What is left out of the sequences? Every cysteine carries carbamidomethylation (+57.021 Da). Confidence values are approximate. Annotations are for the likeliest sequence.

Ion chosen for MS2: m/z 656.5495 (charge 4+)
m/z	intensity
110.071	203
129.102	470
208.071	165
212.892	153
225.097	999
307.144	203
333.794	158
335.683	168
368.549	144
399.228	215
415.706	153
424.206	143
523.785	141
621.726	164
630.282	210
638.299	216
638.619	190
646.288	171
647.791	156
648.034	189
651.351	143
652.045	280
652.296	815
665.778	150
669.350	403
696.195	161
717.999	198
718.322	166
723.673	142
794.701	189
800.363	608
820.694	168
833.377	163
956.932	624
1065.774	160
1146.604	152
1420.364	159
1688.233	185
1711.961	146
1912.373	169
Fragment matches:
y2+ 307.144
y5+ 669.350
y6++ 399.228
y10++ 638.299
y15++ 956.932
y17+++ 723.673
y19+++ 800.363
b2+ 225.097
b16+++ 652.296
y1-H2O+ 129.102
b11-H2O++ 665.778
prec-H2O++++ 652.045
imm H 110.071
Leading candidate: SHTEQKPNECHEYGEKPHKCK (90%)
Elemental formula: C109H167N35O37S2; Monoisotopic mass: 2622.1704 Da; Mass error: -0.6 ppm; Backbone bonds with an ion: 7 of 20; Measured neutral mass: 2622.169 Da; Residues the ladder does not order: S1-H2, T3-E4, Q5-K6, P7-H11, E12-E15, P17-K19, C20-K21

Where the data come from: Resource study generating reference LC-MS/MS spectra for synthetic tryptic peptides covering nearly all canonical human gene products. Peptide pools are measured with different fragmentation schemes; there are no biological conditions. Sample conditions: run type: standard. Fragmented using HCD. Material: synthetic peptides.